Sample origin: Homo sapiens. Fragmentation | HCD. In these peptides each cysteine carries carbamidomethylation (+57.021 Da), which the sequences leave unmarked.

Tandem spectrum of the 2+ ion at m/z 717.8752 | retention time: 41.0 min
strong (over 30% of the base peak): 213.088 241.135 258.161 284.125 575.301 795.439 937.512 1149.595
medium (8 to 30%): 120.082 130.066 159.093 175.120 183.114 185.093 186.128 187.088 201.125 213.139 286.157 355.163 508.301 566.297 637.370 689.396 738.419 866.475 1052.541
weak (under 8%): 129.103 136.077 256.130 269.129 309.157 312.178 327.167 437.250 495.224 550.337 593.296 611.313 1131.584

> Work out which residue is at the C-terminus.
That is arginine (R).

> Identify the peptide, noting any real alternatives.
WVPDAAGTSLYVR (prob. 99%)

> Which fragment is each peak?
1149.595 [y11] | 575.301 [y11(2+)] | 258.161 [a2] | 795.439 [y7] | 937.512 [y9] | 284.125 [int. PDA] | 213.088 [int. PD] | 1052.541 [y10] | 866.475 [y8] | 201.125 [int. SL] | 175.120 [y1] | 355.163 [int. PDAA] | 637.370 [y5] | 185.093 [int. PD-28] | 286.157 [b2] | 566.297 [y11-18(2+)] | 183.114 [int. SL-18] | 738.419 [y6] | 159.093 [imm(W)] | 437.250 [y3] | 550.337 [y4] | 136.077 [imm(Y)] | 1131.584 [y11-18]

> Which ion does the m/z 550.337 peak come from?
The peak at m/z 550.337 is the ion y4, which here means the last 4 residues (LYVR), charge 1+.